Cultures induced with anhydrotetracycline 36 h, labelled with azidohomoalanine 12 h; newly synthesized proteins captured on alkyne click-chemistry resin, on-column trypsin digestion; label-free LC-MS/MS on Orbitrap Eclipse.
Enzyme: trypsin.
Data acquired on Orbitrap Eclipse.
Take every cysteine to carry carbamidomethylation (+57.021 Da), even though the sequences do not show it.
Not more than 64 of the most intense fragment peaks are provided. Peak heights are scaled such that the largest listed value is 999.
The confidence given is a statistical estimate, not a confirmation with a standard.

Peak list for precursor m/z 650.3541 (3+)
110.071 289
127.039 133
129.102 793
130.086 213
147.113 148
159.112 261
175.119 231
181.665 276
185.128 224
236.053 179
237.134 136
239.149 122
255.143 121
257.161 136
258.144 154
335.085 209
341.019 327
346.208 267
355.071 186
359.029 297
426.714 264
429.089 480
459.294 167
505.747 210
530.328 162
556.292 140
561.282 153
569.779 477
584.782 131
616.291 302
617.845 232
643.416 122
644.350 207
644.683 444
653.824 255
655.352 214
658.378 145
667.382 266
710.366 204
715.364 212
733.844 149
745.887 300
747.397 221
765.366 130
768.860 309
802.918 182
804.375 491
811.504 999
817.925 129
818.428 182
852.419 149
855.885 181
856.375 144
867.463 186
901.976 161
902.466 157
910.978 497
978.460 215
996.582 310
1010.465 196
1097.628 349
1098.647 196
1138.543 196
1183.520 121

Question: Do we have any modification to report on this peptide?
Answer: None to report.

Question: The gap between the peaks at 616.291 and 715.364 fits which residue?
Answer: The interval measures 99.073 and matches valine (V), residue mass 99.068.

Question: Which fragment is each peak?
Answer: 110.07 Imm-H | 129.10 y1-H2O+ | 130.09 y1-NH3+ | 147.11 y1+ | 185.13 internal AL | 237.13 internal VH | 257.16 y2-H2O+ | 258.14 y2-NH3+ | 346.21 y3+ | 426.71 b8++ | 459.29 y4+ | 505.75 b10++ | 530.33 y5+ | 569.78 b11++ | 616.29 b6+ | 617.85 y12++ | 643.42 y6+ | 644.35 precursor-H2O+++ | 644.68 precursor-NH3+++ | 653.82 b13++ | 658.38 y13-H2O++ | 667.38 y13++ | 710.37 b14++ | 715.36 b7+ | 745.89 b15++ | 811.50 y8+ | 817.93 y16++ | 818.43 y16++ 13C | 852.42 b8+ | 867.46 y17++ | 901.98 b18++ | 902.47 y18-NH3++ | 910.98 y18++ | 996.58 y10+ | 1097.63 y11+ | 1138.54 b11+

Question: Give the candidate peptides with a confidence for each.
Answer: KSVADDVHTGQPALALAQK
Confidence: near certain, 99%

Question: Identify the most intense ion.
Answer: The peak at m/z 811.504 comes from y8+, that is, the last 8 residues (PALALAQK), charge 1+.